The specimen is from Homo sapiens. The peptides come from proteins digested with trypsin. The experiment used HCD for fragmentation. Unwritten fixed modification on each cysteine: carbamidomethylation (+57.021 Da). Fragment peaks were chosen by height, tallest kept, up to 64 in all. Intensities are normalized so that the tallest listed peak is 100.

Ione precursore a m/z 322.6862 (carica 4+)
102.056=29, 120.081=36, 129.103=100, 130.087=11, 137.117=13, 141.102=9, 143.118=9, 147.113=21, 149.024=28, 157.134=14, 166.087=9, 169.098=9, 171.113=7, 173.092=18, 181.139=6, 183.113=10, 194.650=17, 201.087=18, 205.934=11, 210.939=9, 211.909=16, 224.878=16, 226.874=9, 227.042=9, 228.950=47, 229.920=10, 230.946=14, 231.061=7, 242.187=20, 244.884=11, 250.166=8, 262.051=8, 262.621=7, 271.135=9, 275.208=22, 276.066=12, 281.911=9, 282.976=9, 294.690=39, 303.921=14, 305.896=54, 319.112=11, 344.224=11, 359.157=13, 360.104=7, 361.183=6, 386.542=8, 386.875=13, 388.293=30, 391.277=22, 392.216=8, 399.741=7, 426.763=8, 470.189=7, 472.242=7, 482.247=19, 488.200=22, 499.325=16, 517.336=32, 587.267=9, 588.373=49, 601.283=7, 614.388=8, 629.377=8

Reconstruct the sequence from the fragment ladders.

The precursor, m/z 322.6862 with charge state 4+, has neutral mass 1286.716 Da.

y series read C-terminus first; origin at water plus a proton (19.018):
y1 147.113: +128.095 = K
y2 275.208: +128.095 = K
y3 388.293: +113.085 = L/I
y4 517.336: +129.043 = a mass that would fit E
y5 588.373: +71.037 = A
What remains between the final y ion and the whole peptide (MH+)? 699.35 = a gap that this step does not resolve

Starting from a proton (1.007), the b series reads from the N-terminus:
b2 242.187: +241.180 = a gap, perhaps K + L/I
b4 472.242: +230.055 = a mass that would fit D + D
b5 601.283: +129.041 = E

The complement of y 588.373 lies 99.07 from b 601.283: V

These singly charged ions give only part of the sequence: (241.180 Da)(230.055 Da)EVA(129.043 Da)LKK. I and L are not distinguished.

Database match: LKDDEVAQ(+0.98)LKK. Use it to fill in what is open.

Gap 241.180 -> LK (241.179)
Gap 230.055 -> DD (230.054)
Gap 129.043 -> Q(+0.98) (129.043)
The peptide's calculated mass is 1286.708 Da.

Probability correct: 0.99
Peak annotations: 102.056 -> imm E, 129.103 -> y1-H2O, 130.087 -> y1-NH3, 147.113 -> y1, 194.650 -> y3(2+), 242.187 -> b2, 275.208 -> y2, 294.690 -> y5(2+), 344.224 -> y6(2+), 359.157 -> int(KDD), 360.104 -> int(DDE), 388.293 -> y3, 392.216 -> y10(3+), 399.741 -> y7-H2O(2+), 472.242 -> b4, 488.200 -> int(KDDE), 499.325 -> y4-H2O, 517.336 -> y4, 588.373 -> y5, 601.283 -> b5